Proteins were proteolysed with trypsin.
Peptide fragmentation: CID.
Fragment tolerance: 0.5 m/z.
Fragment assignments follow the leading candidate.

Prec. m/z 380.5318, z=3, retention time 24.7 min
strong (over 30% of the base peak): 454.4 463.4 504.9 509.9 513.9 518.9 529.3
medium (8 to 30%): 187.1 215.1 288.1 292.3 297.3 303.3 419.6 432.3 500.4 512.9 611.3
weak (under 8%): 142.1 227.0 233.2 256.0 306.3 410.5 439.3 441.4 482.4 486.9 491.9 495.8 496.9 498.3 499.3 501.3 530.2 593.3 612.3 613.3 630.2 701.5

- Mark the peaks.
  y2+ +QR	303.3
y3+ +E	432.3
y4+ +P	529.3
y5+ +T	630.2
y6+ +A	701.5
y8++ +SH	463.4
y9++ +T	513.9
b2+ +LT	215.1
b4+ +SH	439.3
b6+ +AT	611.3
b6++	306.3
y9-H2O++	504.9
b6-H2O+	593.3
b6-H2O++	297.3
a2+	187.1
y7++ or b8++	419.6
y4+ 13C	530.2

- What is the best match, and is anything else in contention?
  LTSHATPEQR, near certain

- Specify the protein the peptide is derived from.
  Coenzyme A biosynthesis bifunctional protein CoaBC (coaBC, A0A1Z3N4G5, Bdellovibrio bacteriovorus), residues 350 to 359.

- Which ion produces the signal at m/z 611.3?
  Peak m/z 611.3 -> b6+: the first 6 residues (LTSHAT), charge 1+.

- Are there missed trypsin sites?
  Zero.